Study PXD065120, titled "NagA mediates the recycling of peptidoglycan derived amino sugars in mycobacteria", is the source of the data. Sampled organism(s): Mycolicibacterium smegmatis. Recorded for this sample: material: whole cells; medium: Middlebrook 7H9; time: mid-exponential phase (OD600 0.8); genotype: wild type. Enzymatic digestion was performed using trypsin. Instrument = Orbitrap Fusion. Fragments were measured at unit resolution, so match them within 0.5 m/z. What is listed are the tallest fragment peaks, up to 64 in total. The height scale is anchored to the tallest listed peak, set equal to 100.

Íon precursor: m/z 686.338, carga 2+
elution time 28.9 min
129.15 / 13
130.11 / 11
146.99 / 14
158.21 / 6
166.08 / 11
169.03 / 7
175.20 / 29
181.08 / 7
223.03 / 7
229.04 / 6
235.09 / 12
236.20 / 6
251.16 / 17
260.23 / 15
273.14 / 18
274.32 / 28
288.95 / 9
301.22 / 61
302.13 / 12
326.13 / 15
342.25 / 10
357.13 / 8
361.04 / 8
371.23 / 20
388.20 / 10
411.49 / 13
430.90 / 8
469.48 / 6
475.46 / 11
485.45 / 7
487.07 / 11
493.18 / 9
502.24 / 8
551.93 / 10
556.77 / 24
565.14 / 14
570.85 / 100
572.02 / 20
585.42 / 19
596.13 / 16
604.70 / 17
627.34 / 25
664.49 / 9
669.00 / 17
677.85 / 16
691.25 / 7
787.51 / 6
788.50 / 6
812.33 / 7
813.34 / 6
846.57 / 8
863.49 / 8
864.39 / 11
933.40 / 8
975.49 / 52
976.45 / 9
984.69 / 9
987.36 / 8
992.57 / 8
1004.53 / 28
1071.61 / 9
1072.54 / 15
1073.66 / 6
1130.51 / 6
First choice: YHSFDHPVEIK [0.99]
PTMs: none | Species: Mycolicibacterium smegmatis | Residues whose order the peaks leave open: Y1-H2, F4-H6, P7-E9
Annotation: 146.99 (y(1)), 260.23 (y(2)), 585.42 (y(5)), 984.69 (y(8)), 1071.61 (y(9)), 301.22 (b(2)), 388.20 (b(3)), 787.51 (b(6)), 129.15 (y(1)-H2O), 273.14 (a(2))